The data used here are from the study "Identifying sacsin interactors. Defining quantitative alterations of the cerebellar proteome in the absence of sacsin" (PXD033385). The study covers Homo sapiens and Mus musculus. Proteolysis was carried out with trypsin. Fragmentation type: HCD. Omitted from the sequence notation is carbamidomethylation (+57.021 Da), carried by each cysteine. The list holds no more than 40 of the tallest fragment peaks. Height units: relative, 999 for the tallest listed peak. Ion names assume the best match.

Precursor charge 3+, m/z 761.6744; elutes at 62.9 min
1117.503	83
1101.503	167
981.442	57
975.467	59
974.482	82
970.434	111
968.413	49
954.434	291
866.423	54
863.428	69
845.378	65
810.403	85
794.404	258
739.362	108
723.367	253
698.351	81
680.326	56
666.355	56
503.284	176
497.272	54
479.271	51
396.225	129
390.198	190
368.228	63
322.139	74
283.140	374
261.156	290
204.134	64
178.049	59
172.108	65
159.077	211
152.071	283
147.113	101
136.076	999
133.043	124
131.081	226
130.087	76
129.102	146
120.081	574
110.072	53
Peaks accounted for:
m/z 147.113: y1
m/z 204.134: y2
m/z 261.156: y3
m/z 131.081: y3++
m/z 390.198: y4
m/z 503.284: y5
m/z 723.367: y7
m/z 794.404: y8
m/z 954.434: y9
m/z 1101.503: y10
m/z 981.442: y18++
m/z 159.077: b2
m/z 322.139: b3
m/z 129.102: y1-H2O
m/z 130.087: y1-NH3
m/z 283.140: PGQ internal
m/z 396.225: PGQI internal
m/z 497.272: PGQIT internal
m/z 120.081: immonium F
m/z 133.043: immonium C(cam)
m/z 136.076: immonium Y
ID: SAYPGQITSNM(+31.99)FCAGYLEGGK
How sure: medium, 80%
Observed mass: 2282.001 Da